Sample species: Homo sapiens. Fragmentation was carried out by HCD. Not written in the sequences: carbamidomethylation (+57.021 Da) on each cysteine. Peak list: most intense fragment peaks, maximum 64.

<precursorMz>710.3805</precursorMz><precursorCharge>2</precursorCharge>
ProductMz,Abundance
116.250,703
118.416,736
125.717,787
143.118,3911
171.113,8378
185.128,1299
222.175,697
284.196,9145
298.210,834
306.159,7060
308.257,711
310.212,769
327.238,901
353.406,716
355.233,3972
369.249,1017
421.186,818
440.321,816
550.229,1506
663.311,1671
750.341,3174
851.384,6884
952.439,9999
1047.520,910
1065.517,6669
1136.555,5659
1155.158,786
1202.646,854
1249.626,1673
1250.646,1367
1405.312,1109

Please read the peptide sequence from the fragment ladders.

The precursor, m/z 710.3805 with charge state 2+, has neutral mass 1418.746 Da.

In the y series, reading runs from the C-terminus and begins at water plus a proton (19.018):
y2 306.159: +287.141 = tentatively M + R, or T + W, order unknown
y3 421.186: +115.027 = D
y4 550.229: +129.043 = E
y5 663.311: +113.082 = L/I
y6 750.341: +87.030 = S
y7 851.384: +101.043 = T
y8 952.439: +101.055 = T
y9 1065.517: +113.078 = L/I
y10 1136.555: +71.038 = A
y11 1249.626: +113.071 = L/I
Difference between MH+ and the last y ion: 170.13 = an unresolved gap

Take a proton (1.007) as the start and read the b series from the N-terminus:
b2 171.113: +170.106 = tentatively A + V, or G + L/I, order unknown
b3 284.196: +113.083 = L/I
b4 355.233: +71.037 = A

Result: [170.106 Da]LALTTSLED[287.141 Da], incomplete where a mass is shown. Read L as L or I.

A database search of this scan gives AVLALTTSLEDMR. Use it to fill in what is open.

170.106: AV, 170.106 by calculation
287.141: MR, 287.142 by calculation
Peptide mass: 1418.744 Da (calculated).

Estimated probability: 0.99
Assignments: 143.118: a2+, 171.113: b2+, 185.128: int. LA, 284.196: b3+, 298.210: int. LAL, 306.159: y2+, 327.238: a4+, 355.233: b4+, 421.186: y3+, 550.229: y4+, 663.311: y5+, 750.341: y6+, 851.384: y7+, 952.439: y8+, 1047.520: y9-H2O+, 1065.517: y9+, 1136.555: y10+, 1249.626: y11+